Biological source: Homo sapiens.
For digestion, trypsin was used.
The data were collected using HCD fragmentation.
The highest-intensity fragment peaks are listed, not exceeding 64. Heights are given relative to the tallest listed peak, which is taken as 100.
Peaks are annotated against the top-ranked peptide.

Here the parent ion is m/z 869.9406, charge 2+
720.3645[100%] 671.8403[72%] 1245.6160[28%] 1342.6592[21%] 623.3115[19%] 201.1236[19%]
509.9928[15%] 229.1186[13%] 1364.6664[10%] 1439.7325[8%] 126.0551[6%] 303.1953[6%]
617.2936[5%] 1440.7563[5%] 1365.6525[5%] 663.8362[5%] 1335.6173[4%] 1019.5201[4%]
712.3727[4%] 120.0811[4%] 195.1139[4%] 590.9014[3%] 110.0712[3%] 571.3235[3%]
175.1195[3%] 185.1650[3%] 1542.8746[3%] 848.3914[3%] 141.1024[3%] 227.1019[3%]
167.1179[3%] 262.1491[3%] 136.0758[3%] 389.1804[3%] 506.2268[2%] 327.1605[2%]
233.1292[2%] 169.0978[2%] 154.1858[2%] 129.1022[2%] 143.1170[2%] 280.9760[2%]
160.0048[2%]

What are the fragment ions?
175.1195  y1
262.1491  y2
1019.5201  y8
1245.6160  y10
623.3115  y10++
1342.6592  y11
671.8403  y11++
1439.7325  y12
229.1186  b2
720.3645  b7
1364.6664  b12
201.1236  a2
141.1024  int AP-CO
167.1179  int PP-CO
169.0978  int AP
195.1139  int PP
227.1019  int PE

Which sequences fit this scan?
DIAPPPEEC[Carbamidomethyl]LQ[Deamidated]LLSR, 99%

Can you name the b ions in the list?
b2, b7 and b12.